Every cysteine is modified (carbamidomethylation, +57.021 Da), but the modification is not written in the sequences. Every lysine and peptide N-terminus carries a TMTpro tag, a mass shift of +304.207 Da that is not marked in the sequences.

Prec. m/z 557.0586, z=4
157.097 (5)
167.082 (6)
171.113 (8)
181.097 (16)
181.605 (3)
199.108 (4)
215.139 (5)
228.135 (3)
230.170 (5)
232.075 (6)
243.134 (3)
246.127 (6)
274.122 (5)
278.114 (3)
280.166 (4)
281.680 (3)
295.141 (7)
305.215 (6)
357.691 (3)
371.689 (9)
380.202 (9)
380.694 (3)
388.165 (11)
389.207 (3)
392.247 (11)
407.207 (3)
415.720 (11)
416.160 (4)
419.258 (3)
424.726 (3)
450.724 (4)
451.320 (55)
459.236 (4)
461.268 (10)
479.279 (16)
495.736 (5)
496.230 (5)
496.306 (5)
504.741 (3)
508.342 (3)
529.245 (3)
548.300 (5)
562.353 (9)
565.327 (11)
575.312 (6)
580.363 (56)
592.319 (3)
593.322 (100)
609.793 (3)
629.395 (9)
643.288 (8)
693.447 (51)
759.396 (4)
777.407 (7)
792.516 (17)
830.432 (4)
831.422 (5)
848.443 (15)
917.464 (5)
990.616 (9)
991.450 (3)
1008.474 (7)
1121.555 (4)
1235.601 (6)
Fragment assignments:
  451.32 y1+
  580.36 y2+
  693.45 y3+
  792.52 y4+
  990.62 y6+
  392.25 b1+
  479.28 b2+
  593.32 b3+
  777.41 b5+
  848.44 b6+
  1008.47 b7+
  1121.56 b8+
  1235.60 b9+
  562.35 y2-H2O+
  281.68 y2-H2O++
  461.27 b2-H2O+
  575.31 b3-H2O+
  759.40 b5-H2O+
  830.43 b6-H2O+
  831.42 b6-NH3+
  991.45 b7-NH3+
  565.33 a3+
  171.11 int PT-CO
  181.10 int PT-H2O
  199.11 int PT
  215.14 int LE-CO
  228.14 int LN
  232.08 int AC
  243.13 int LE
  246.13 int CL-CO
  274.12 int CL
  388.17 int CLN
  416.16 int PSAC
  529.25 int PSACL
  643.29 int PSACLN
  305.22 intact tag
Best match: SSNPSACLNPTVLEK - 99%
Modified residues: only the fixed ones; Calculated mass: 2224.2019 Da; Intensity explained: 79%; Backbone bonds with an ion: 12 of 14; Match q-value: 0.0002; Species: Mus musculus; Specificity: one end was not made by the enzyme; Residues whose order the peaks leave open: P4-S5, P10-T11

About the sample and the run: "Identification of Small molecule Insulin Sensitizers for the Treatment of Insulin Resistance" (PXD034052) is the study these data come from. Taxon: Mus musculus. Sample details: multiplex: pooled TMTpro-16plex channels of mixed experimental conditions. Proteolytic enzyme: trypsin. Acquired on Orbitrap Eclipse with HCD.